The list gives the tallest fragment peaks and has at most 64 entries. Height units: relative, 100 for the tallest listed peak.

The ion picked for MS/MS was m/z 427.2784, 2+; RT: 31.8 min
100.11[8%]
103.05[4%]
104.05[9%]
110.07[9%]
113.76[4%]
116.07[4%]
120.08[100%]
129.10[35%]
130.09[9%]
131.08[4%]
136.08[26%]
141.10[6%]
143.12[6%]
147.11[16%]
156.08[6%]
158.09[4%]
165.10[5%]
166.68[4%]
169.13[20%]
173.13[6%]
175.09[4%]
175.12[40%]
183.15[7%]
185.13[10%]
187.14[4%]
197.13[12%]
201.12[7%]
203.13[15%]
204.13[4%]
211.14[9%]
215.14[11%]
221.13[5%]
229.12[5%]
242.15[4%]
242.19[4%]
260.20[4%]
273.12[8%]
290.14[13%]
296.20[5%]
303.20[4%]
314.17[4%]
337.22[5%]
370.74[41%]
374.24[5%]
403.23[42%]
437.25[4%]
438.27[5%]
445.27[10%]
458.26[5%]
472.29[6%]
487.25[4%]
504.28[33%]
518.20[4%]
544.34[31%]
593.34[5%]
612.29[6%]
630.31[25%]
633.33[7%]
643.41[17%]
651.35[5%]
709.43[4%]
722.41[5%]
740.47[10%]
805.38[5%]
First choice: LPVVAAVGK
ID confidence: 0.99
Lower-ranked matches: -
PTMs: none
Formula: C40H72N10O10
Calculated monoisotopic mass: 852.5433 Da
Error: -1.2 ppm
Protein: Deoxyguanosinetriphosphate triphosphohydrolase-like protein (dgt, P9WNY7)
Position in protein: 275-283
Precursor neutral mass: 852.542 Da
Order not shown by the fragments: none
Peaks accounted for: y1-H2O = 129.10 | y1-NH3 = 130.09 | y1 = 147.11 | a2 = 183.15 | y2 = 204.13 | b2 = 211.14 | internal-VAA = 242.15 | internal-PVV = 296.20 | y3 = 303.20 | y8(2+) = 370.74 | y4 = 374.24 | internal-PVVAA = 438.27 | y5 = 445.27 | y6 = 544.34 | y7 = 643.41 | y8 = 740.47

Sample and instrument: Organisms in this study: Homo sapiens and Mycobacterium tuberculosis H37Rv. The sample: material: exhaled breath condensate; extract: total protein, trypsin digest. Cleavage enzyme: trypsin. The instrument used was Q Exactive HF-X.